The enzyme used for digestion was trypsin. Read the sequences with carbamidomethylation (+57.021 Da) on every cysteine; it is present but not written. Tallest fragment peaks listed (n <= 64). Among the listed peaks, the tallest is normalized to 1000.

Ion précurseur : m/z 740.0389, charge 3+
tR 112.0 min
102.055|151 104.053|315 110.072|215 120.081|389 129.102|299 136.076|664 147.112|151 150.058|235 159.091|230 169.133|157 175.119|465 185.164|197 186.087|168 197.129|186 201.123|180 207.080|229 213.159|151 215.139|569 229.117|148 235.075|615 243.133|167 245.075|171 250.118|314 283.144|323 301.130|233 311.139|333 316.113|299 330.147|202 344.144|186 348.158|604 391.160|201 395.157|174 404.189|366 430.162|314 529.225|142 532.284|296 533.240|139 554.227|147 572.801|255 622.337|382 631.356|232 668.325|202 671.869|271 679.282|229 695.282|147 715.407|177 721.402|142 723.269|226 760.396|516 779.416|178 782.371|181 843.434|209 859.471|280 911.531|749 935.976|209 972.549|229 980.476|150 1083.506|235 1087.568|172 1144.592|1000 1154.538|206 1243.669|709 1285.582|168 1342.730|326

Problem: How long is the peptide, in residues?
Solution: The peptide is 21 residues long.

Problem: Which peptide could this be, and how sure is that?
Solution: M[+15.9949]SINAEDVVVGDLVEVKGGDR (prob. 99%)

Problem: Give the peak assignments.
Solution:
ion	m/z
Imm-E	102.055
Imm-M	104.053
y1	175.119
int LV-CO	185.164
int NA	186.087
int SI	201.123
a2	207.080
int LV	213.159
int DL	229.117
b2	235.075
int ED	245.075
int AED	316.113
b3-H2O	330.147
int EDV	344.144
b3	348.158
y4	404.189
y5	532.284
b5	533.240
y11++	572.801
y12++	622.337
y6	631.356
y13++	671.869
y14++	721.402
y7	760.396
y16++	843.434
y8	859.471
y18++	935.976
y9	972.549
y10	1087.568
y11	1144.592
y12	1243.669
y13	1342.730

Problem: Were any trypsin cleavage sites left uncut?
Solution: Cleavage was missed after K17, for a total of 1.

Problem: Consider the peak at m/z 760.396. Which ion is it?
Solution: The peak at m/z 760.396 is assigned to y7, which represents the last 7 residues (EVKGGDR), charge 1+.

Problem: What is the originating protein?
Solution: Sodium/potassium-transporting ATPase subunit alpha-1 (Atp1a1, Q8VDN2), residues 178 to 198.

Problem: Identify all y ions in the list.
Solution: y1, y4, y5, y6, y7, y8, y9, y10, y11, y12, y13, y14, y16 and y18.